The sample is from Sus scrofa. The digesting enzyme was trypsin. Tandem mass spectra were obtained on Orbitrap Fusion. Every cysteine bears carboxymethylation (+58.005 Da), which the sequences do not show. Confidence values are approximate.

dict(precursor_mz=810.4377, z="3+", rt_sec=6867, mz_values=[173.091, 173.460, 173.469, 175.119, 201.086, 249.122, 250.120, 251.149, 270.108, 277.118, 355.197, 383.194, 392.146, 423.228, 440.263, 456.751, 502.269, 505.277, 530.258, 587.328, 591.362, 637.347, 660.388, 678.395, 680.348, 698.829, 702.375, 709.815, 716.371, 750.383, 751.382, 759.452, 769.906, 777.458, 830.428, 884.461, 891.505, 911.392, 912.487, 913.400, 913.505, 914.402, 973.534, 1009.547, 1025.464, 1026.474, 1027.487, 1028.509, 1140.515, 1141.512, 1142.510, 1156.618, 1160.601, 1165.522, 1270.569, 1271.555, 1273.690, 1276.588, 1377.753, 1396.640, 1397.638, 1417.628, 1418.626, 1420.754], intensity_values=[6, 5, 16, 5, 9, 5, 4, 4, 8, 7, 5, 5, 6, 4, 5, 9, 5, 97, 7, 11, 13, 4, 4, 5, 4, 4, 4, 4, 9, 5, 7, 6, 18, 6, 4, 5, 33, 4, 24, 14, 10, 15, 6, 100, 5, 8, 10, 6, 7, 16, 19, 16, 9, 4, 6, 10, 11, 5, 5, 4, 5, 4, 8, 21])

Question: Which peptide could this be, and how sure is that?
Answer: LHLAGVSVNPN(deam)GLFPPVEFPAPR
Certainty: good

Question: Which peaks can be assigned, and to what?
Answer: y1 at 175.119 | y4 at 440.263 | y5 at 587.328 | y6 at 716.371 | y8 at 912.487 | y8^2+ at 456.751 | y9 at 1009.547 | y9^2+ at 505.277 | y10 at 1156.618 | y14^2+ at 769.906 | b2 at 251.149 | b6 at 591.362 | b7 at 678.395 | b8 at 777.458 | b9 at 891.505 | b12 at 1160.601 | b13 at 1273.690 | b13^2+ at 637.347 | b14 at 1420.754 | y4-17 at 423.228 | b7-18 at 660.388 | b8-18 at 759.452 | b14-17^2+ at 702.375 | EF-28 internal at 249.122 | PN(deam)G internal at 270.108 | EF internal at 277.118 | PN(deam)GL internal at 383.194 | PN(deam)GLF internal at 530.258

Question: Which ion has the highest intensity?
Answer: The peak at m/z 1009.547 is y9: the last 9 residues (PPVEFPAPR), charge 1+.

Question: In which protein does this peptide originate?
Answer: Fatty acid synthase (A0A4X1U8L3), residues 831 to 853; it is shared, with other genes numbering 7.

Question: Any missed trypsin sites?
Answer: None.

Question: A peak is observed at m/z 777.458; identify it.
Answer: m/z 777.458 is identified as b8, representing the first 8 residues (LHLAGVSV), charge 1+.